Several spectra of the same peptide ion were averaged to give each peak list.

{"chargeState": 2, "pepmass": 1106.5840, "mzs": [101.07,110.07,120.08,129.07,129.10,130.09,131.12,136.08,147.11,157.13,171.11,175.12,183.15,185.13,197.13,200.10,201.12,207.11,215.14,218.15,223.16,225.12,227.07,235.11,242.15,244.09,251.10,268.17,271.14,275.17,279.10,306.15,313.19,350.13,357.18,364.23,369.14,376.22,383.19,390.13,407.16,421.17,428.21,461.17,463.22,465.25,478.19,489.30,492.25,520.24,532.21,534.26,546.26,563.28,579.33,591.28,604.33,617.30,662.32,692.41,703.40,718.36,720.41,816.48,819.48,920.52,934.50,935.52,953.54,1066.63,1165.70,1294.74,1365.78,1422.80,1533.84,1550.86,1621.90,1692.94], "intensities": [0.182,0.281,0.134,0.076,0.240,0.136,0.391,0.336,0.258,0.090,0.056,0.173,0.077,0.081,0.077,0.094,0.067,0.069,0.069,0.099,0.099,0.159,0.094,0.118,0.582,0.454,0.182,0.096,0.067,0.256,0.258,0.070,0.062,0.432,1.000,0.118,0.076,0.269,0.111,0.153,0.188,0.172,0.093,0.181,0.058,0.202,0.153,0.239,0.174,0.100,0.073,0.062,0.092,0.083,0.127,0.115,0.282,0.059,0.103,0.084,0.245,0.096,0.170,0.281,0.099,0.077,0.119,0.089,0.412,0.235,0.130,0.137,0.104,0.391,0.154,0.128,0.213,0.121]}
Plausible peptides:
1. LQDYAAQGAEVLHLVDLTGAK: 99%
Elemental formula: C98H158N26O32
Protein match: 1-(5-phosphoribosyl)-5-[(5-phosphoribosylamino)methylideneamino] imidazole-4-carboxamide isomerase (hisA, P10371)
Residues: 35-55
Residues whose order the peaks leave open: L1-Q2
What each peak is: 101.07 immonium Q | 110.07 immonium H | 129.07 internal GA | 129.10 y1-H2O | 130.09 y1-NH3 | 136.08 immonium Y | 147.11 y1 | 197.13 internal LT-H2O | 200.10 internal AQ | 201.12 y2-NH3 | 207.11 internal YA-CO | 215.14 internal LT | 218.15 y2 | 225.12 b2-NH3 | 235.11 internal YA | 242.15 b2 | 244.09 internal QD | 251.10 internal DY-CO | 271.14 internal AAQ | 275.17 y3 | 279.10 internal DY | 306.15 internal YAA | 350.13 internal DYA | 357.18 b3 | 364.23 internal LHL | 376.22 y4 | 407.16 internal QDY | 421.17 internal DYAA | 465.25 internal HLVD | 478.19 internal QDYA | 489.30 y5 | 492.25 a4 | 520.24 b4 | 563.28 a5 | 591.28 b5 | 604.33 y6 | 662.32 b6 | 703.40 y7 | 816.48 y8 | 953.54 y9 | 1066.63 y10 | 1165.70 y11 | 1294.74 y12 | 1365.78 y13 | 1422.80 y14 | 1533.84 y15-NH3 | 1550.86 y15 | 1621.90 y16 | 1692.94 y17

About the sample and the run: Sample organism: Escherichia coli. Ions fragmented via HCD.